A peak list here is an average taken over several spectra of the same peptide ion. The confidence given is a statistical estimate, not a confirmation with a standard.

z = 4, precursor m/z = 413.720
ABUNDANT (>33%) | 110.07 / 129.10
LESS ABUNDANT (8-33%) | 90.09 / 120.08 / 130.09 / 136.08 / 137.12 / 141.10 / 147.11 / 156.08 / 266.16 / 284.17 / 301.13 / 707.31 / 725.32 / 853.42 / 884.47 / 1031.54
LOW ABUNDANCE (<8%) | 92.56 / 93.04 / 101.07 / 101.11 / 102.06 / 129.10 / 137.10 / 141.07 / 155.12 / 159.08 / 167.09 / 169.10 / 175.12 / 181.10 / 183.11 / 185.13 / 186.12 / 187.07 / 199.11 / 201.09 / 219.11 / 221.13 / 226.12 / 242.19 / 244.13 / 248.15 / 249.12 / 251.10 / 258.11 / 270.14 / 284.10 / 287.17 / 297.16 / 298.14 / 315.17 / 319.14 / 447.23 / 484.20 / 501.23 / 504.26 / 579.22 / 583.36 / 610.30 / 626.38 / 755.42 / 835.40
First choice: TK(+8)TFAEIKDYYHK - 0.99
Formula: C71[13C]6H114N16[15N]2O22
Explained intensity: 55%
Bond coverage: 6 of 12
From protein: Metal-binding protein ZinT (zinT, P76344)
Protein's organism: Escherichia coli
Peak assignments: 101.11 -> imm. K; 102.06 -> imm. E; 110.07 -> imm. H; 120.08 -> imm. F; 129.10 -> y1-H2O; 130.09 -> y1-NH3; 136.08 -> imm. Y; 147.11 -> y1; 266.16 -> y2-H2O; 284.17 -> y2; 447.23 -> y3; 579.22 -> internal DYYH; 610.30 -> y4; 707.31 -> y5-H2O; 725.32 -> y5; 853.42 -> y6

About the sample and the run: Derived from Escherichia coli. These are HCD spectra.